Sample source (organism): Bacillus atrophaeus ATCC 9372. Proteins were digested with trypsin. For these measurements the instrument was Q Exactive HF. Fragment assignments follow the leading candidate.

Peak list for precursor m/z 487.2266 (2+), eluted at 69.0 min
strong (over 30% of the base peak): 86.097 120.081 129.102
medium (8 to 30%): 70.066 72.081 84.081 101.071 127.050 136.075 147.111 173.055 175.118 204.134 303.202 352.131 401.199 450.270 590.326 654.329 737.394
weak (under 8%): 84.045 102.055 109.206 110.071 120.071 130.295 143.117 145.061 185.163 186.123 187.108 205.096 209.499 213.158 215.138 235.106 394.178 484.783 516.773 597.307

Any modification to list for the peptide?
Yes. To report: oxidation on M5.

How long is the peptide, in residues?
9 amino acid residues.

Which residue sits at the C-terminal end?
Lysine (K)

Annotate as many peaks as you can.
y1 147.11; y2 204.13; y3 303.20; y4 450.27; y5 597.31; y6 654.33; y7^2 401.20; b2 173.06; y1-H2O 129.10; y2-H2O 186.12; y2-NH3 187.11; y6-CH4SO 590.33; y7-CH4SO 737.39; a2 145.06; int. FG 205.10; int. FGM[Oxidation] 352.13; int. M[Oxidation]FV 394.18; V immonium 72.08; K-NH3 immonium 84.08; F immonium 120.08

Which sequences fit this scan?
* GDFGM[Oxidation]FVGK | very high, 99%